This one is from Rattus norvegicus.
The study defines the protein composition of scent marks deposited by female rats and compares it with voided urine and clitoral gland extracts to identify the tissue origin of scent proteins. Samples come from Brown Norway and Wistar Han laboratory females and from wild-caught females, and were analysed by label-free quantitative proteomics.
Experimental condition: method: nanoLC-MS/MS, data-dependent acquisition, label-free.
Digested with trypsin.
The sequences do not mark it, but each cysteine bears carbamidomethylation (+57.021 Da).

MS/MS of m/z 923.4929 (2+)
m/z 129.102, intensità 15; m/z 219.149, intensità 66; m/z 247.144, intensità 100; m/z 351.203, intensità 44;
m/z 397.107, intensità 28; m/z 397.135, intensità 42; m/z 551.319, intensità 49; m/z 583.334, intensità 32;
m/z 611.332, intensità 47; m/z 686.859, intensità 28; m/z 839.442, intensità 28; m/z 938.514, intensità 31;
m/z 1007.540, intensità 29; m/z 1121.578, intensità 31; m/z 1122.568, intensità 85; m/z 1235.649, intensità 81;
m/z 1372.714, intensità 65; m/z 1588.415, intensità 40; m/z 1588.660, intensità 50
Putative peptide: VFVQHIDVLEN[+0.9840]SLGFK
Match confidence: 0.98
PTMs: deamidation on N11
Elemental formula: C86H132N20O25
Theoretical neutral mass: 1844.9673 Da
Mass error: +2.2 ppm
Share of listed intensity explained: 79%
Bond coverage: 8 of 15
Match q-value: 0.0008
Peak labels:
m/z 129.102, intensità 15 = y1-H2O; m/z 219.149, intensità 66 = a2; m/z 247.144, intensità 100 = b2; m/z 351.203, intensità 44 = y3;
m/z 397.107, intensità 28 = ?; m/z 397.135, intensità 42 = ?; m/z 551.319, intensità 49 = y5; m/z 583.334, intensità 32 = a5;
m/z 611.332, intensità 47 = b5; m/z 686.859, intensità 28 = y12²⁺; m/z 839.442, intensità 28 = b7; m/z 938.514, intensità 31 = b8;
m/z 1007.540, intensità 29 = y9; m/z 1121.578, intensità 31 = ?; m/z 1122.568, intensità 85 = y10; m/z 1235.649, intensità 81 = y11;
m/z 1372.714, intensità 65 = y12; m/z 1588.415, intensità 40 = ?; m/z 1588.660, intensità 50 = ?